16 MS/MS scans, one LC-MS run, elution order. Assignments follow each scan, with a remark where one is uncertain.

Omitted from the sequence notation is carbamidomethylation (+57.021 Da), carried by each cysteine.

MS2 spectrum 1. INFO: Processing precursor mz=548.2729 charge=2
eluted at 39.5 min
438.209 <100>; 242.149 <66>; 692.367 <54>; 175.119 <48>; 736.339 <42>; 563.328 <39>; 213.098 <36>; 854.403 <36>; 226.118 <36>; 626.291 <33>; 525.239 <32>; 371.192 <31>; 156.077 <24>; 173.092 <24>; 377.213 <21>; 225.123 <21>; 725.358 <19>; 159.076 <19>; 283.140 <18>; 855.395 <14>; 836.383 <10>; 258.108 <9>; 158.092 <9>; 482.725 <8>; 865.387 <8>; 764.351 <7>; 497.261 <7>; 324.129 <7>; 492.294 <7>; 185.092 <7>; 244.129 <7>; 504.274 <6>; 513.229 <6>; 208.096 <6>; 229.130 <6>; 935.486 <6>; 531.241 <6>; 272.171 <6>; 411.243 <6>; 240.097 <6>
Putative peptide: VAAETSQFSR, about even
Annotated peaks: y1-NH3 158.092 | y1 175.119 | b3 242.149 | b4 371.192 | y6 725.358 | y7-H2O 836.383 | y7 854.403

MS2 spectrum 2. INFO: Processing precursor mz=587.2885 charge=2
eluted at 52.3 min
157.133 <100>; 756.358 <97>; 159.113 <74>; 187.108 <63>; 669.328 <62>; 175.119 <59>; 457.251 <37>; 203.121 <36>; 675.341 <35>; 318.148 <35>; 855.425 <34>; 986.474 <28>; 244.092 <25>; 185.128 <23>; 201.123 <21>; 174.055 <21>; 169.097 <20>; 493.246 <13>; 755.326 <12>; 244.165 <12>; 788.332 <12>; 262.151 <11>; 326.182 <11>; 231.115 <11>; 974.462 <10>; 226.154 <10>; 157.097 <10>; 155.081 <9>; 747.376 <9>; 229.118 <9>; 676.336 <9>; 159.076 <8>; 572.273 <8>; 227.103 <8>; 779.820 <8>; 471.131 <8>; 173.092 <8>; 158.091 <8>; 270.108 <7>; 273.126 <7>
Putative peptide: none found

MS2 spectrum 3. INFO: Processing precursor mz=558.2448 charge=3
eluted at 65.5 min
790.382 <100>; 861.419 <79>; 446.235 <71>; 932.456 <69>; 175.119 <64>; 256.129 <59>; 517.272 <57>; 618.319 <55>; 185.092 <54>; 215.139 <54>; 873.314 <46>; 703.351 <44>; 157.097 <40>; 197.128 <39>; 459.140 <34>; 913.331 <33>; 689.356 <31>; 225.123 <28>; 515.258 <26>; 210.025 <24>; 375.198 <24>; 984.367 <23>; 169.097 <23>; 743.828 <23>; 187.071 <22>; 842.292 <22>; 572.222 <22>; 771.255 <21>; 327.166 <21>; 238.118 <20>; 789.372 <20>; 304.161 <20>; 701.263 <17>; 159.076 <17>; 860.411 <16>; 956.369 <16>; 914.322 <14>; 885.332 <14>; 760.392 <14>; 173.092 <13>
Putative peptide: unknown

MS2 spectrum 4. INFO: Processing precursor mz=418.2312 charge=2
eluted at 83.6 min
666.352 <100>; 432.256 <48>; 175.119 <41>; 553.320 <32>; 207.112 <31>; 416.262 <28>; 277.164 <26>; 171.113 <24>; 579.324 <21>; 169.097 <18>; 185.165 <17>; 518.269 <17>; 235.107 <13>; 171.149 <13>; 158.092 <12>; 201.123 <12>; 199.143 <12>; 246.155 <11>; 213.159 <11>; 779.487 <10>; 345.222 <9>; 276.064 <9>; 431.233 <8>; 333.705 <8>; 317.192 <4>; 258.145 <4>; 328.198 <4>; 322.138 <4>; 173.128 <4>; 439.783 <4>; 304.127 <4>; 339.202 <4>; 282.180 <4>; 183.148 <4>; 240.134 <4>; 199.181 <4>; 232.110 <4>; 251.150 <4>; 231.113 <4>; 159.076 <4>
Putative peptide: unknown
Seems to contain ions of: GISFSLGR/2 at m/z 418.73, with b2 171.113 | y1 175.119 | b3 258.145 | y3 345.222 | y4 432.256 | y5 579.324 | y6 666.352

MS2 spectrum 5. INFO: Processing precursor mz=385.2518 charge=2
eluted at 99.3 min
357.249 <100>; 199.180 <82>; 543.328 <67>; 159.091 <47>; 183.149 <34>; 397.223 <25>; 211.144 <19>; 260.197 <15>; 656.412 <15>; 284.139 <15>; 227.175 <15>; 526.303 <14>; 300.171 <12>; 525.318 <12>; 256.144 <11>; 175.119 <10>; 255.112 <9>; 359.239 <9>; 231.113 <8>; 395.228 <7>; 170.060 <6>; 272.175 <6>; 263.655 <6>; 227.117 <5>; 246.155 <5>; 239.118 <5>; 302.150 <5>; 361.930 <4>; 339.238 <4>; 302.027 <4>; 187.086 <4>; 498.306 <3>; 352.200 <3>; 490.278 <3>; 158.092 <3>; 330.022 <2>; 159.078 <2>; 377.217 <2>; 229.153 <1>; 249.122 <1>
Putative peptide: LLTGLPR, less likely; alternatively ILTGLPR, less likely
The sequence fits with Ile and with Leu.
Annotated peaks, taking the likeliest candidate: y1-NH3 158.092 | y1 175.119 | a2 199.180 | b2 227.175 | y5-NH3 2+ 263.655 | y2 272.175 | y5-H2O 525.318 | y5-NH3 526.303 | y5 543.328 | y6 656.412

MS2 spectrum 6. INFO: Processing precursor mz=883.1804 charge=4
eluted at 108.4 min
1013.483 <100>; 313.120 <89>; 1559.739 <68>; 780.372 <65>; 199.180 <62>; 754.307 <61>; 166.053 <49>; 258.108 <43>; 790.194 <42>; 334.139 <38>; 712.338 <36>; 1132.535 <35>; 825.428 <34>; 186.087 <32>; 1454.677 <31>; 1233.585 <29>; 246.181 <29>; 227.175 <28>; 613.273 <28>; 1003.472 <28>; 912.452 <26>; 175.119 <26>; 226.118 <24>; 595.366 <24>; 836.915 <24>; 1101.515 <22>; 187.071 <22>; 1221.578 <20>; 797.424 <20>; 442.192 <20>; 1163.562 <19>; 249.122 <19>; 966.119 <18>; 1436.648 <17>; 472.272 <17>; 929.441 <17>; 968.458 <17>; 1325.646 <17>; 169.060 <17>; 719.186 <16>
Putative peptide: not identified
Seems to contain ions of: GQTGLSVAFDLPTQTGYDSDHVLAR/3 at m/z 883.43, with y1 175.119 | b2 186.087 | y5 595.366 | y7 797.424 | y8 912.452 | y10 1132.535 | y11 1233.585 | y14 1559.739

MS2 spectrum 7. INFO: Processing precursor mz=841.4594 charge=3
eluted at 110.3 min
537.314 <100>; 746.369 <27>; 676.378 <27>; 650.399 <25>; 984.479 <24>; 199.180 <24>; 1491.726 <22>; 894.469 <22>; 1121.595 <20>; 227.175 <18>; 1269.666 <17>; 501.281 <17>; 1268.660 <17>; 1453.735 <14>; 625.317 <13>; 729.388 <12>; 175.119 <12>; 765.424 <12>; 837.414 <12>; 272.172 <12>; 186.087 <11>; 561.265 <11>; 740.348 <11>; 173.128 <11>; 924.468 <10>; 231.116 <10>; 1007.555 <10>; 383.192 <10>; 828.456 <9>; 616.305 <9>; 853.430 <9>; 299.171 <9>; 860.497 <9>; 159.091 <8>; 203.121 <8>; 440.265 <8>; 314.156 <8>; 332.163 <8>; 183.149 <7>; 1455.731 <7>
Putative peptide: unknown
Seems to contain ions of: ILGQFNLEDIPPAPR/2 at m/z 840.46, with y1 175.119 | b2 227.175 | y2 272.172 | y5 537.314 | y6 650.399 | y7 765.424 | y8 894.469 | y9 1007.555 | y10 1121.595 | y11 1268.660 | y13 1453.735

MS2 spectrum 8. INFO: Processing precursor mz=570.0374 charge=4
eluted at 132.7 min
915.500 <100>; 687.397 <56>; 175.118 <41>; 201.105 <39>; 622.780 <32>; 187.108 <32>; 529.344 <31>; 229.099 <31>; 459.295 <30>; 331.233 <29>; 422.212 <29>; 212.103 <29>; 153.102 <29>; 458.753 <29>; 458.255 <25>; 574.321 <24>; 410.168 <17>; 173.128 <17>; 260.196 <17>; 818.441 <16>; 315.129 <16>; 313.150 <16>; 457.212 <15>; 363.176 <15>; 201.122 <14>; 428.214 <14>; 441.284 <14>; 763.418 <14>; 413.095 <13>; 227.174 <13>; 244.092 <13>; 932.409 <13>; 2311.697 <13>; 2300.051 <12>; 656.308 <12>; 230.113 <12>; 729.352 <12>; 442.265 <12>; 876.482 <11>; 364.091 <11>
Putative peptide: no peptide assigned

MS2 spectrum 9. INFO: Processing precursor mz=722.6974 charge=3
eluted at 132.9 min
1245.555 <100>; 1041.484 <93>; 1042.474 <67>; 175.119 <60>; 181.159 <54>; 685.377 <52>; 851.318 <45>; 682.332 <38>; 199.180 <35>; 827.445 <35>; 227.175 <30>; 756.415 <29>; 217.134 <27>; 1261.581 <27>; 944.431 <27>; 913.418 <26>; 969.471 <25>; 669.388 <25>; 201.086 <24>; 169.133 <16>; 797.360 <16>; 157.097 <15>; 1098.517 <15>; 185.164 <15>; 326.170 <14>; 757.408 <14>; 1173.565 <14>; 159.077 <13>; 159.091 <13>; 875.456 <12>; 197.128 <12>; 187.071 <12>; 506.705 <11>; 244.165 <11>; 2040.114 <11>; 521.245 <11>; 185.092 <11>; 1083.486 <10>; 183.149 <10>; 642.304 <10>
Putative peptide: not identified

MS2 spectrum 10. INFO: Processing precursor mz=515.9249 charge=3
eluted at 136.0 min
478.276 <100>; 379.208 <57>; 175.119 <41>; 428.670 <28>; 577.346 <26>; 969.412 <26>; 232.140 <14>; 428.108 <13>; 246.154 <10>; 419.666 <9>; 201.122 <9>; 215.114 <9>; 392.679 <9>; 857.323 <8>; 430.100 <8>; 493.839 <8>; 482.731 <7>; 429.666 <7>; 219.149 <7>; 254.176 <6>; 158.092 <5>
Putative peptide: ESYYLPDISVGFR, about even
Annotated peaks: y1-NH3 158.092 | y1 175.119 | internal IS 201.122 | y3 379.208 | y4 478.276

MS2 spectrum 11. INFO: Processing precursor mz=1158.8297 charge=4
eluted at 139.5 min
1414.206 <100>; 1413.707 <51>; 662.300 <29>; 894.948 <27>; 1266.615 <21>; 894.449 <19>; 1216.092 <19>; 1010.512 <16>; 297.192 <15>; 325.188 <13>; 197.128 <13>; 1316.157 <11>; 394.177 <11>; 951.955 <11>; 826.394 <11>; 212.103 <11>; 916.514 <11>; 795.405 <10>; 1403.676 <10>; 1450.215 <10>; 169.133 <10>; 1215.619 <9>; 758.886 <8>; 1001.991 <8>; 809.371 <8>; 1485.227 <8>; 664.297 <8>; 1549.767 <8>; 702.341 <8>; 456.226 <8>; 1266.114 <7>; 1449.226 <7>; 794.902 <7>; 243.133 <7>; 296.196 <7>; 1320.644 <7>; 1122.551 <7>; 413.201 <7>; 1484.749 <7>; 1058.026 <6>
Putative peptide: no confident match

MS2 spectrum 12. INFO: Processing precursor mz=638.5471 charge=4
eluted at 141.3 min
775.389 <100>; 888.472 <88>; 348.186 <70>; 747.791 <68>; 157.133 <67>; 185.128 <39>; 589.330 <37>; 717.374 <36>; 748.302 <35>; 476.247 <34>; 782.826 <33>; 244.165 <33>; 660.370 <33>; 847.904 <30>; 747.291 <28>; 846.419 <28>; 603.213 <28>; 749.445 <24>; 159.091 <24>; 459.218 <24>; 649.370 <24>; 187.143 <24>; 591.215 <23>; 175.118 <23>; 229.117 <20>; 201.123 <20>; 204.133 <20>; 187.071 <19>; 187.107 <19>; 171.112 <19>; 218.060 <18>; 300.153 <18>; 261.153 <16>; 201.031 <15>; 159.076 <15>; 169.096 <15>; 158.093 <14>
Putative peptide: unidentified

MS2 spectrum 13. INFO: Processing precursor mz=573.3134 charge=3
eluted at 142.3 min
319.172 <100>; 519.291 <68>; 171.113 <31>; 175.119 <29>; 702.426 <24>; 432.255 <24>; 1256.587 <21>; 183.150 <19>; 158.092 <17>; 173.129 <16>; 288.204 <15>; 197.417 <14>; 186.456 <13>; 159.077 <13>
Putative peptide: no reliable match

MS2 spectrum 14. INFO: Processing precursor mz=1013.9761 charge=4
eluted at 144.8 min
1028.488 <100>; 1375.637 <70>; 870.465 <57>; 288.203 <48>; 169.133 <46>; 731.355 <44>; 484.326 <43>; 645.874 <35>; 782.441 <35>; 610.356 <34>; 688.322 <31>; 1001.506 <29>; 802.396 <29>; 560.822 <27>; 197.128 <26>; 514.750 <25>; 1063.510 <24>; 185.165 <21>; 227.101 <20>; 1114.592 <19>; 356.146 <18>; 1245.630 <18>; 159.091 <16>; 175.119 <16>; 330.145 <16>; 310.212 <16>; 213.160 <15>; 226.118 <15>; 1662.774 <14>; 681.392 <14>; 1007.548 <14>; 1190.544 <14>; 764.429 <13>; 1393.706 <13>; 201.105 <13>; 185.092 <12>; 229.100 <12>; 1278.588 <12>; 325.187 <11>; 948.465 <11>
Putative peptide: no peptide assigned

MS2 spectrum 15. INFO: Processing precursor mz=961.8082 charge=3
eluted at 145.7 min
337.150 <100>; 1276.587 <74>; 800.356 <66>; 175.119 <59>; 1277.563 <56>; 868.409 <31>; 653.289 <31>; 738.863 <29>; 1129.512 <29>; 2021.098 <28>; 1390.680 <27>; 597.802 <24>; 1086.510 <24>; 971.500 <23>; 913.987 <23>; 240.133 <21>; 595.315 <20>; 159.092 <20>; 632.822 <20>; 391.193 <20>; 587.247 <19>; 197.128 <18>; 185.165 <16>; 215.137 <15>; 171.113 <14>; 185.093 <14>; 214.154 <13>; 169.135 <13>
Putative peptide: unidentified
Seems to contain ions of: VMRPGEPPTVEAASALFDTLFFDSER/3 at m/z 961.47, with y1 175.119 | y3 391.193 | y5 653.289 | y6 800.356 | y9 1129.512 | y10 1276.587

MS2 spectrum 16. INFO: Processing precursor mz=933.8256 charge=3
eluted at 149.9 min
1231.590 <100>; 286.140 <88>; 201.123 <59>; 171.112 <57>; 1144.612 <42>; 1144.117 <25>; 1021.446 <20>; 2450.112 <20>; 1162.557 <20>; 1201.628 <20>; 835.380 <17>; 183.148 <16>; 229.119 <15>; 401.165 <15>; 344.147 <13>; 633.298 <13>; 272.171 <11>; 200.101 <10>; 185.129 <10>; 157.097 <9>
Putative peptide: unassigned

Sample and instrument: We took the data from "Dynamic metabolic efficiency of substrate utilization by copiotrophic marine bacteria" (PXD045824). Species listed for the study: Alteromonas macleodii and Ruegeria pomeroyi DSS-3. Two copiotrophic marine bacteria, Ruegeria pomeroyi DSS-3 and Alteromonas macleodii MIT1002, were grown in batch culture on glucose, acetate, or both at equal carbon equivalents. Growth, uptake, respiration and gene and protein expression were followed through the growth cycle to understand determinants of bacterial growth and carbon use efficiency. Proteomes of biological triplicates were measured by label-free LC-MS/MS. The sample was digested using trypsin. For these measurements the instrument was Orbitrap Fusion.